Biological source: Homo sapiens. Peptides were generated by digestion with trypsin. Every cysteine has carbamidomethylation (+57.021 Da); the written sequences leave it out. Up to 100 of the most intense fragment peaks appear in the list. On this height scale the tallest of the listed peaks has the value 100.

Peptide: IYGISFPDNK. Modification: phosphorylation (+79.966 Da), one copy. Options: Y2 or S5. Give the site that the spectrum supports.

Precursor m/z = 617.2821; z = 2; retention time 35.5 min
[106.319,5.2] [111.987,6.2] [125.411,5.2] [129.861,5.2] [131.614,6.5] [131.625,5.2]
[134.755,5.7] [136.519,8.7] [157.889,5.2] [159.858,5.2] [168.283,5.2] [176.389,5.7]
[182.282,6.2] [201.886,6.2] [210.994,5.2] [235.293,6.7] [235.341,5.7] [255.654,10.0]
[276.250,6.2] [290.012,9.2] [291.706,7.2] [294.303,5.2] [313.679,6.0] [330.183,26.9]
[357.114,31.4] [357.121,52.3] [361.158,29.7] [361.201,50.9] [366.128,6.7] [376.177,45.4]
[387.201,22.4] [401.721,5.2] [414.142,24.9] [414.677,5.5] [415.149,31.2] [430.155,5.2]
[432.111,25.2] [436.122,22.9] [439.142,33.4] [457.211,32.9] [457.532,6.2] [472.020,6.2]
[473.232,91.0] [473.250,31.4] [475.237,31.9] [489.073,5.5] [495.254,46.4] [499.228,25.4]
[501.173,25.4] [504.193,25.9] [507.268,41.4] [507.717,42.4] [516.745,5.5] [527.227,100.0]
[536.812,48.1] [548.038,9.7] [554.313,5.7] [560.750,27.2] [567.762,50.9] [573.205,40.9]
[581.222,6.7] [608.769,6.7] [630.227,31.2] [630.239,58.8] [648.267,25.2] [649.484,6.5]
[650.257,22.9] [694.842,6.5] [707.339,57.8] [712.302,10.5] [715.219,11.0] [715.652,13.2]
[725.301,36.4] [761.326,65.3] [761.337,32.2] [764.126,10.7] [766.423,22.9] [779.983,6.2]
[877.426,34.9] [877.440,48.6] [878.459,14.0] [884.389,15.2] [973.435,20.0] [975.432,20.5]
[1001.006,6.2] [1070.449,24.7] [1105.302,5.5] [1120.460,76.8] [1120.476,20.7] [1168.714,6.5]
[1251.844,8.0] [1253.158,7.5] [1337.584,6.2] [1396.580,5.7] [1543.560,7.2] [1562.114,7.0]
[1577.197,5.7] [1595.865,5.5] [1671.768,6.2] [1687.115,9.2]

The site is Y2: IY(ph)GISFPDNK. b2 at 357.121, b4 at 527.227 and y6 at 707.339 will fit Y2 but will not fit S5.

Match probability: 0.99
Fragment ions:
357.12	b2
376.18	y3
414.14	b3
473.23	y4
499.23	a4
501.17	int Y(ph)GIS
527.23	b4
560.75	y9++
608.77	precursor-NH3++
707.34	y6
761.33	b6
877.44	y8
1120.48	y9